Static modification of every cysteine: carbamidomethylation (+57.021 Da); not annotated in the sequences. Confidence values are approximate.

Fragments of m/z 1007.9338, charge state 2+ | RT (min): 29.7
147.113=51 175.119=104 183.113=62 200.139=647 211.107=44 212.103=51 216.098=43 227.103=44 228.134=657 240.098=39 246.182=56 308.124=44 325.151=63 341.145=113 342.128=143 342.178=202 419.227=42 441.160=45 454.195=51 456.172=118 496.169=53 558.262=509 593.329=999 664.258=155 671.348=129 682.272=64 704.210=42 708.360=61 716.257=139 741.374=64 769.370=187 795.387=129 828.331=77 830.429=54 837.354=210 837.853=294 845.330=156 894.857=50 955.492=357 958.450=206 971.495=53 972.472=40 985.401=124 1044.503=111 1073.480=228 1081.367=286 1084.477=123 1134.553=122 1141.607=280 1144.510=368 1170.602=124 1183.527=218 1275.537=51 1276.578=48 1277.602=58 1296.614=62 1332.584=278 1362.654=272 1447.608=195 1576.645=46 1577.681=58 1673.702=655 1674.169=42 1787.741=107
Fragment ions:
147.113 → y1 +K
246.182 → y2 +V
593.329 → y5 +PSY
708.360 → y6 +D
795.387 → y7 +S
958.450 → y8 +Y
1073.480 → y9 +D
1144.510 → y10 +A
1332.584 → y12 +GM
1447.608 → y13 +D
1576.645 → y14 +E
1673.702 → y15 +P
837.354 → y15(2+)
1787.741 → y16 +N
228.134 → b2 +NI
342.178 → b3 +N
211.107 → b2-NH3
325.151 → b3-NH3
200.139 → a2
212.103 → int. NP
227.103 → int. PE
341.145 → int. NPE
342.128 → int. PED
456.172 → int. NPED
837.853 → y15(2+) isotope
Best candidate: NINPEDGMADYSDPSYVK
Reliability: 99%
PTMs: none
Molecular formula: C86H127N21O33S
Calculated mass: 2013.8626 Da
Matched intensity: 57%
Precursor neutral mass: 2013.853 Da
Order taken from the database: N1-I2, G7-M8, P14-Y16

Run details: Species of origin: Homo sapiens. Recorded for this sample: run type: fraction series; strain: Hep3B; material: cells; health: hepatocellular carcinoma; method: Q Exactive, data-dependent LC-MS/MS; fraction: fraction 20. Ion dissociation was performed by HCD.